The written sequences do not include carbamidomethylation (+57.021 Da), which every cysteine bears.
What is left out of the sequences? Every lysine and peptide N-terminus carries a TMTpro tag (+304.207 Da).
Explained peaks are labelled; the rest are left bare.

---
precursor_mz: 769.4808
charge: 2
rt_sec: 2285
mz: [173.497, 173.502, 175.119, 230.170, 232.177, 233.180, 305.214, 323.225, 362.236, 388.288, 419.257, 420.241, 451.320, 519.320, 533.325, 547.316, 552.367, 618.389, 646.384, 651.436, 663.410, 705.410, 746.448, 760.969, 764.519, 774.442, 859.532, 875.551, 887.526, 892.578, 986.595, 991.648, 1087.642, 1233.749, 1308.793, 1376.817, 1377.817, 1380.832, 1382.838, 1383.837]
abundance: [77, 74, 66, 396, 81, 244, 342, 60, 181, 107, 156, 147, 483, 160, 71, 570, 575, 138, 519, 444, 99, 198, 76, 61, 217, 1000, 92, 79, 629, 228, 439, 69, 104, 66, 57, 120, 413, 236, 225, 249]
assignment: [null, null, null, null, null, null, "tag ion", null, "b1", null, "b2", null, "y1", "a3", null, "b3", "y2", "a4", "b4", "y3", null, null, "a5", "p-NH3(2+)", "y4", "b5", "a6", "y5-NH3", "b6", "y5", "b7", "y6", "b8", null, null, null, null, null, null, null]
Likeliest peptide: GGQVQIVTK 0.99
Precursor mass error: -0.9 ppm | Intensity explained: 69% | Stretches of unproven order: none

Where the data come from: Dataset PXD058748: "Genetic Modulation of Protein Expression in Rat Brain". The sample comes from Rattus norvegicus. Sample details: material: whole brain. Proteolysis was carried out with trypsin. Instrument used: Orbitrap Fusion. Fragmentation used: HCD.